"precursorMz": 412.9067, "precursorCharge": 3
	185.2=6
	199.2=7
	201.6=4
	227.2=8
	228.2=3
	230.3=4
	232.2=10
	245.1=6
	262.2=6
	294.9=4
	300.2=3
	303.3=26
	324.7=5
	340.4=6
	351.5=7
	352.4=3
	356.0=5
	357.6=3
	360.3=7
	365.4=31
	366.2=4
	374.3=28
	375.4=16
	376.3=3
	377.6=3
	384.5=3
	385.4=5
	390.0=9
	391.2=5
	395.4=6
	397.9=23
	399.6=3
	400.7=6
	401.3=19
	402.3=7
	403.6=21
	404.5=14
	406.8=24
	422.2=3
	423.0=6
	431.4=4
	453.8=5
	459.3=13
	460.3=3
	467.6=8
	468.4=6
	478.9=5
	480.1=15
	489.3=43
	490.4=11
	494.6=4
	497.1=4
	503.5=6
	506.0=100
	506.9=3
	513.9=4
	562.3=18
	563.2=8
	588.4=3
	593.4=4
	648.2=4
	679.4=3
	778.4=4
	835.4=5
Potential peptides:
#1 ILSHIDVGVAGR 99%
Mods: none; Monoisotopic mass: 1235.6986 Da; Precursor mass error: -0.3 ppm; Backbone bonds with an ion: 6 of 11; Order not shown by the fragments: S3-D6, G8-V9, G11-R12
Peaks accounted for: 232.2 y2, 303.3 y3, 459.3 y5, 506.0 y10++, 562.3 y11++, 227.2 b2, 679.4 b6, 778.4 b7, 390.0 b7++, 199.2 a2, 460.3 y5 isotope

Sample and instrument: Organisms in this study: Bathymodiolus thermophilus and Bathymodiolus azoricus. Protein cleavage by trypsin. Fragment tolerance: 0.5 m/z.